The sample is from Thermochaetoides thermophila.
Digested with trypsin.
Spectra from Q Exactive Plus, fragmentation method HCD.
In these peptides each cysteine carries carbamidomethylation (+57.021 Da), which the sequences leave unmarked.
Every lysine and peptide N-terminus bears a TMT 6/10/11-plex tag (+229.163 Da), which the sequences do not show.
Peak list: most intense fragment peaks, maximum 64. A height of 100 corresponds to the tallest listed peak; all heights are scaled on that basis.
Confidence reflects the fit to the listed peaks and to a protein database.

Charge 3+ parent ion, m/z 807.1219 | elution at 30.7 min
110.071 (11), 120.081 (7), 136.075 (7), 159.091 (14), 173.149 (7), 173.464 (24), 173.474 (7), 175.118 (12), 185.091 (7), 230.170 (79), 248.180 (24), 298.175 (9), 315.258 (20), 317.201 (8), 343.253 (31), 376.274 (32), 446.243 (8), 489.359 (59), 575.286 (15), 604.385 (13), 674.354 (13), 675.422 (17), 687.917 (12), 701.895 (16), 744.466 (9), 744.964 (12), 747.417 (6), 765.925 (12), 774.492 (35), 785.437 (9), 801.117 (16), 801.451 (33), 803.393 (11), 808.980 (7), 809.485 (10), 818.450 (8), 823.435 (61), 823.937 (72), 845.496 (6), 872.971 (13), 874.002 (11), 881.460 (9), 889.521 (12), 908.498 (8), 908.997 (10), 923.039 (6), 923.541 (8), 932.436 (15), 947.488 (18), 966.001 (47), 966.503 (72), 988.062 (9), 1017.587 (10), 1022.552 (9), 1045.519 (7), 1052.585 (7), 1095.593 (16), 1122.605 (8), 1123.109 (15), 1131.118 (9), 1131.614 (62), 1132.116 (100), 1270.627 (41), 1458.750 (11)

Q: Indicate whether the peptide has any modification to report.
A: No, nothing to report.

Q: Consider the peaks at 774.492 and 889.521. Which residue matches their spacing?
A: Delta = 115.029; match: aspartate (D) (residue mass 115.027).

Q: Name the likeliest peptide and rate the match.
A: SEEVEELKQDVADLK (very strong)

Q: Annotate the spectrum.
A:
| m/z | ion |
|---|---|
| 230.170 | cleaved tag |
| 317.201 | b1 |
| 376.274 | y1 |
| 446.243 | b2 |
| 489.359 | y2 |
| 575.286 | b3 |
| 604.385 | y3 |
| 674.354 | b4 |
| 675.422 | y4 |
| 687.917 | y8(2+) |
| 701.895 | b8(2+) |
| 744.466 | y9(2+) |
| 744.964 | y9(2+) M+1 |
| 765.925 | b9(2+) |
| 774.492 | y5 |
| 801.117 | precursor-H2O(3+) |
| 801.451 | precursor-NH3(3+) |
| 803.393 | b5 |
| 808.980 | y10(2+) |
| 809.485 | y10(2+) M+1 |
| 823.435 | b10(2+) |
| 823.937 | b10(2+) M+1 |
| 872.971 | b11(2+) |
| 889.521 | y6 |
| 908.498 | b12(2+) |
| 908.997 | b12(2+) M+1 |
| 923.039 | y12(2+) |
| 923.541 | y12(2+) M+1 |
| 932.436 | b6 |
| 966.001 | b13(2+) |
| 966.503 | b13(2+) M+1 |
| 1017.587 | y7 |
| 1022.552 | b14(2+) |
| 1045.519 | b7 |